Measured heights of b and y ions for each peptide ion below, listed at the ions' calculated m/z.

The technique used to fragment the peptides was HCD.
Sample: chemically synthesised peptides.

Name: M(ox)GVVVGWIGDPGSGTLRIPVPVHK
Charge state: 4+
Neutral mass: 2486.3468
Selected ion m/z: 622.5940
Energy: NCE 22
304.133 , 4.9 [b3]; 403.201 , 6.9 [b4]; 480.293 , 0.9 [y4]
486.624 , 40.5 [y14+++]; 502.269 , 8.5 [b5]; 524.967 , 7.6 [y15+++]
543.974 , 2.0 [y16+++]; 559.291 , 10.2 [b6]; 581.669 , 14.9 [y17+++]
643.695 , 3.1 [y18+++]; 652.396 , 1.2 [y12++]; 676.414 , 2.0 [y6]
680.907 , 5.1 [y13++]; 728.748 , 1.0 [y21+++]; 729.433 , 78.7 [y14++]
745.370 , 52.4 [b7]; 786.946 , 16.2 [y15++]; 815.457 , 100.0 [y16++]
858.454 , 3.1 [b8]; 871.999 , 11.7 [y17++]; 915.476 , 1.5 [b9]
1030.503 , 6.1 [b10]

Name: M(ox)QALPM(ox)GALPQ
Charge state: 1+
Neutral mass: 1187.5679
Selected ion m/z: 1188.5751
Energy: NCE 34
147.076 , 2.9 [y1]; 244.129 , 40.9 [y2]; 276.101 , 59.5 [b2]
347.138 , 100.0 [b3]; 357.213 , 9.5 [y3]; 460.222 , 21.2 [b4]
485.272 , 0.8 [y5]; 557.275 , 6.2 [b5]; 632.307 , 0.3 [y6]
729.360 , 21.3 [y7]; 761.332 , 3.2 [b7]; 832.369 , 9.5 [b8]
842.444 , 0.9 [y8]; 945.453 , 2.7 [b9]

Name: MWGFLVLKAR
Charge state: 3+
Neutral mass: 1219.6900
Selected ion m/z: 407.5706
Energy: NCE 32
175.119 , 51.9 [y1]; 244.171 , 7.5 [y4++]; 246.156 , 18.1 [y2]
293.705 , 13.5 [y5++]; 318.127 , 5.0 [b2]; 350.247 , 16.7 [y6++]
374.251 , 37.6 [y3]; 375.149 , 4.8 [b3]; 423.782 , 5.0 [y7++]
452.292 , 26.3 [y8++]; 487.335 , 100.0 [y4]; 488.278 , 2.2 [b8++]
545.332 , 8.8 [y9++]; 586.404 , 99.6 [y5]; 699.488 , 56.8 [y6]
846.556 , 13.5 [y7]; 903.577 , 35.5 [y8]

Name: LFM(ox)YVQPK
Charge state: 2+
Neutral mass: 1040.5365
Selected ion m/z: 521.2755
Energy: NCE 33
147.113 , 91.9 [y1]; 244.166 , 100.0 [y2]; 261.160 , 49.4 [b2]
372.224 , 20.7 [y3]; 391.199 , 25.9 [y6++]; 408.195 , 20.0 [b3]
464.733 , 51.5 [y7++]; 471.293 , 25.6 [y4]; 634.356 , 77.1 [y5]
781.391 , 82.5 [y6]; 798.385 , 11.3 [b6]; 928.460 , 21.0 [y7]

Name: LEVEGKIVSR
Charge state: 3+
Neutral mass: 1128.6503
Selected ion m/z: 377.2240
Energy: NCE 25
175.119 , 3.3 [y1]; 181.113 , 0.2 [y3++]; 237.655 , 1.6 [y4++]
243.134 , 26.9 [b2]; 262.151 , 9.4 [y2]; 301.703 , 2.1 [y5++]
328.684 , 0.5 [b6++]; 330.214 , 22.9 [y6++]; 342.202 , 1.8 [b3]
361.219 , 23.9 [y3]; 385.226 , 0.2 [b7++]; 394.735 , 23.6 [y7++]
444.269 , 100.0 [y8++]; 471.245 , 1.0 [b4]; 474.303 , 29.3 [y4]
508.790 , 67.5 [y9++]; 528.266 , 0.6 [b5]; 602.398 , 3.1 [y5]
656.361 , 1.4 [b6]; 659.420 , 24.4 [y6]; 769.445 , 0.5 [b7]
788.462 , 11.6 [y7]; 887.531 , 0.1 [y8]

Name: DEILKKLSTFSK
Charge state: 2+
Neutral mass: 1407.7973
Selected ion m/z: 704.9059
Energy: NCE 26
147.113 , 89.5 [y1]; 234.145 , 34.5 [y2]; 245.077 , 100.0 [b2]
358.161 , 72.9 [b3]; 381.213 , 14.4 [y3]; 469.787 , 8.2 [y8++]
471.245 , 17.6 [b4]; 526.329 , 26.8 [y9++]; 569.293 , 23.1 [y5]
582.871 , 48.4 [y10++]; 647.392 , 39.4 [y11++]; 682.377 , 31.4 [y6]
727.435 , 14.3 [b6]; 810.472 , 55.1 [y7]; 840.519 , 10.5 [b7]
938.567 , 40.5 [y8]; 1051.651 , 36.4 [y9]; 1175.667 , 12.2 [b10]

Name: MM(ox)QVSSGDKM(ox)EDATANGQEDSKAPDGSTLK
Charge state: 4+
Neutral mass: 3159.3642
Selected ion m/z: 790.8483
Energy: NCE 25
147.113 , 5.7 [y1]; 260.197 , 2.5 [y2]; 279.083 , 44.6 [b2]
407.142 , 33.3 [b3]; 490.712 , 2.6 [b9++]; 502.275 , 11.1 [y10++]
505.298 , 12.8 [y5]; 506.210 , 28.3 [b4]; 559.788 , 2.7 [y11++]
564.230 , 3.1 [b10++]; 593.242 , 5.4 [b5]; 628.751 , 9.4 [b11++]
680.274 , 2.1 [b6]; 686.265 , 13.5 [b12++]; 716.849 , 13.2 [y14++]
717.378 , 23.9 [y7]; 721.783 , 8.9 [b13++]; 727.659 , 5.4 [y21+++]
770.357 , 17.6 [y22+++]; 772.307 , 7.1 [b14++]; 773.871 , 20.2 [y15++]
788.415 , 12.2 [y8]; 807.826 , 3.8 [b15++]; 809.389 , 25.8 [y16++]
815.339 , 2.9 [b23+++]; 827.706 , 14.6 [y24+++]; 852.323 , 4.8 [b8]
856.717 , 22.0 [y25+++]; 859.913 , 27.9 [y17++]; 885.728 , 95.3 [y26+++]
895.432 , 25.5 [y18++]; 918.751 , 41.0 [y27+++]; 952.945 , 13.9 [y19++]
961.437 , 100.0 [y28+++]; 980.418 , 4.1 [b9]; 1003.542 , 3.8 [y10]
1010.449 , 12.3 [y29+++]; 1017.467 , 12.0 [y20++]; 1090.984 , 3.6 [y21++]

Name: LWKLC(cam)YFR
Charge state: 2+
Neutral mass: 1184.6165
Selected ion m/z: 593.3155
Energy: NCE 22
175.119 , 5.8 [y1]; 300.171 , 57.7 [b2]; 322.187 , 4.1 [y2]
428.266 , 10.2 [b3]; 443.734 , 100.0 [y6++]; 485.251 , 5.6 [y3]
536.773 , 38.6 [y7++]; 541.350 , 16.9 [b4]; 645.281 , 38.2 [y4]
701.380 , 4.2 [b5]; 758.365 , 79.6 [y5]; 864.444 , 2.2 [b6]
886.460 , 84.3 [y6]; 1011.512 , 2.6 [b7]; 1072.540 , 1.5 [y7]

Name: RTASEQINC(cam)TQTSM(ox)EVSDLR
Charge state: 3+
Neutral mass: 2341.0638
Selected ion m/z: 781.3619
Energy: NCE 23
175.119 , 29.9 [y1]; 288.203 , 58.3 [y2]; 337.167 , 9.9 [b6++]
403.230 , 27.8 [y3]; 433.208 , 10.2 [y7++]; 450.730 , 21.1 [b8++]
476.724 , 26.0 [y8++]; 490.262 , 83.6 [y4]; 527.248 , 44.9 [y9++]
530.746 , 43.1 [b9++]; 545.268 , 6.0 [b5]; 581.269 , 24.7 [b10++]
589.330 , 40.8 [y5]; 591.277 , 21.5 [y10++]; 641.801 , 22.2 [y11++]
645.299 , 46.0 [b11++]; 673.326 , 62.2 [b6]; 695.823 , 71.2 [b12++]
718.373 , 45.5 [y6]; 721.816 , 40.2 [y12++]; 739.339 , 29.4 [b13++]
778.838 , 29.5 [y13++]; 786.410 , 71.5 [b7]; 865.408 , 52.5 [y7]
877.378 , 35.0 [b15++]; 899.409 , 7.1 [y15++]; 900.453 , 62.5 [b8]
926.912 , 29.6 [b16++]; 952.440 , 97.5 [y8]; 1027.941 , 21.2 [b18++]
1053.488 , 100.0 [y9]; 1060.484 , 21.7 [b9]; 1161.532 , 27.0 [b10]
1181.547 , 40.7 [y10]; 1282.594 , 26.2 [y11]